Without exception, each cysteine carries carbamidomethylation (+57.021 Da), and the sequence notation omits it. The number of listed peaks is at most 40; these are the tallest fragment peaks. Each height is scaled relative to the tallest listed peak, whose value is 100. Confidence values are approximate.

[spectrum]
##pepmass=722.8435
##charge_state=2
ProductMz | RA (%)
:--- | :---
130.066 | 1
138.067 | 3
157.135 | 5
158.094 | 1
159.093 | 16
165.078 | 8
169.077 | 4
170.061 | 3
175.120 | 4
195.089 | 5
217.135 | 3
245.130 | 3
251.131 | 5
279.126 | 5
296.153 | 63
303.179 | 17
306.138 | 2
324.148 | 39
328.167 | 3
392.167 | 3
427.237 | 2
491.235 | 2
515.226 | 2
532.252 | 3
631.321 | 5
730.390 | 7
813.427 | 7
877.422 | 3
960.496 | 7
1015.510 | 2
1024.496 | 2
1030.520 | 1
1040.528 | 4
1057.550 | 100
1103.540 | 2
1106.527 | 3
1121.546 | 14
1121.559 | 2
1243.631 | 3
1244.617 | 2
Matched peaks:
ion	m/z
y1	175.12
y3	303.18
y5	532.25
y6	631.32
y7	730.39
y8	877.42
y9	1024.50
y10	1121.55
b2	324.15
y1-NH3	158.09
y5-NH3	515.23
y8-CH4SO	813.43
y9-CH4SO	960.50
y10-CH4SO	1057.55
y10-H2O	1103.54
y11-CH4SO	1243.63
b2-H2O	306.14
a2	296.15
internal PF-CO	217.14
internal PF	245.13
internal PFM[Oxidation]	392.17
internal PFM[Oxidation]V	491.24
Imm-W	159.09
Candidates: {"HWPFM[Oxidation]VVNDAGR": "almost certain, 99%"}
Modifications: oxidation on M5
Calculated monoisotopic mass: 1443.6718 Da
Explained intensity: 84%
Bond coverage: 8 of 11
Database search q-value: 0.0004
Protein match: Heat shock cognate 71 kDa protein (HSPA8, P11142)
Protein positions: 89-100
Species: Homo sapiens

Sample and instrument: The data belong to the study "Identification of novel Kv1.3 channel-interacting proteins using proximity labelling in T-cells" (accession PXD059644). Organism: Homo sapiens. Experimental condition: strain: Jurkat clone E6-1; material: cells; medium: RPMI-1640 with 10% FBS. Proteins were proteolysed with trypsin. Instrument of acquisition: Q Exactive. Multiply charged fragments may be listed at their singly charged m/z, since the data were charge-deconvoluted.